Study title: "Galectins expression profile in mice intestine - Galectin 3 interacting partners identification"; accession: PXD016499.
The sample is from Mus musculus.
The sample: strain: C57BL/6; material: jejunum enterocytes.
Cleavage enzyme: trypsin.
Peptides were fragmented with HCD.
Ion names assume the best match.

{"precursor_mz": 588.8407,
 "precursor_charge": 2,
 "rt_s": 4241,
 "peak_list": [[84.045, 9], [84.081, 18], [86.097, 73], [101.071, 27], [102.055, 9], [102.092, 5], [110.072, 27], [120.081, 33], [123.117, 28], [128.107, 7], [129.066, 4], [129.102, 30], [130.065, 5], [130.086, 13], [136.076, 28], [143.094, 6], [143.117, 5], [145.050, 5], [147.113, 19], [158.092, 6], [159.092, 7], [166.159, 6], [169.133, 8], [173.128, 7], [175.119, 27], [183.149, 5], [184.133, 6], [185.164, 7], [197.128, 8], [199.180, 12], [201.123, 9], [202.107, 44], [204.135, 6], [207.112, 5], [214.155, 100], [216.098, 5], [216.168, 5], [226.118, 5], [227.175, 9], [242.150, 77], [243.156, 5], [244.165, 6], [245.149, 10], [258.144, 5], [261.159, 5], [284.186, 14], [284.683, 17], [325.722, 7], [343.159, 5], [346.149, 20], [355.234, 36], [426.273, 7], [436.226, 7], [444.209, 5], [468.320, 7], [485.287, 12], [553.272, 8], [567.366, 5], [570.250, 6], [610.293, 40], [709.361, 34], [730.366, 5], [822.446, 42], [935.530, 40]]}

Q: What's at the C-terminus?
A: It is arginine (R).

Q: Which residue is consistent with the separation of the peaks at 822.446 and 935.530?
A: The separation is 113.084, consistent with leucine or isoleucine (L/I) at residue mass 113.084.

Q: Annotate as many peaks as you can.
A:
L/I immonium: 86.097
a_1: 101.071
b_1: 129.066
Y immonium: 136.076
y_1-NH3: 158.092
y_1: 175.119
int. LI-CO: 199.180
a_2: 214.155
int. LI: 227.175
b_2: 242.150
b_3: 355.234
b_4: 468.320
y_5: 553.272
y_6: 610.293
y_7: 709.361
y_8: 822.446
y_9: 935.530

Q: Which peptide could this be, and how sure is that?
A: [+57.0215]-ALILVGGYGTR, 85%